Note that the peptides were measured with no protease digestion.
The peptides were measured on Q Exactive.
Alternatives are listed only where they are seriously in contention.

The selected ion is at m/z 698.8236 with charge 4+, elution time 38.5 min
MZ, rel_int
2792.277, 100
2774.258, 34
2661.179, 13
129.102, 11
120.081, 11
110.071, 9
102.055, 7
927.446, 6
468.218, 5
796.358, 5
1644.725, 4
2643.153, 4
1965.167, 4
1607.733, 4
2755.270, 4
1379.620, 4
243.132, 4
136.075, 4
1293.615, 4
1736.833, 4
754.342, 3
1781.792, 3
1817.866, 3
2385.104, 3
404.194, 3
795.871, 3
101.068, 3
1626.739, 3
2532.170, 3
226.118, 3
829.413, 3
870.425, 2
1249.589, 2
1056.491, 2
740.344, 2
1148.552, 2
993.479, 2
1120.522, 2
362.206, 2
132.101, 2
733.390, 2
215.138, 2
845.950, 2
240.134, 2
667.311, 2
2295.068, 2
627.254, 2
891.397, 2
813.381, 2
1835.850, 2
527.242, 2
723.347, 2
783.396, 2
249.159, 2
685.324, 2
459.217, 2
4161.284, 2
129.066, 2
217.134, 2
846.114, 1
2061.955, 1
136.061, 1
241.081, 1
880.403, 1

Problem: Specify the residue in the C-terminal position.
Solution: Residue: leucine or isoleucine (L/I).

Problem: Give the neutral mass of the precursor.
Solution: 2791.265 Da, which is the difference m/z − 1.00728 multiplied by 4.

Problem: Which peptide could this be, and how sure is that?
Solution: [Gln->pyro-Glu]-QEEKELGTLHTEETQEGSQKHEEL, 0.90

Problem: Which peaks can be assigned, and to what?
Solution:
  2792.277 parent
  2661.179 b23
  110.071 imm H
  102.055 imm E
  927.446 y8
  796.358 b14-NH3++
  1644.725 y14
  2643.153 b23-H2O
  243.132 y2-H2O
  754.342 b13++
  1781.792 y15
  2385.104 b21-H2O
  795.871 b14-H2O++
  870.425 y7
  1249.589 b11
  1056.491 y9
  740.344 b6
  1148.552 b10
  993.479 b9-H2O
  132.101 y1
  2295.068 y20
  627.254 b5
  891.397 y15++
  527.242 y4
  783.396 y6
  241.081 b2
  880.403 b8-H2O

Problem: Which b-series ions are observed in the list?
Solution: b2, b5, b6, b10, b11, b13 and b23.

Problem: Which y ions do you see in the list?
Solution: y1, y4, y6, y7, y8, y9, y14, y15 and y20.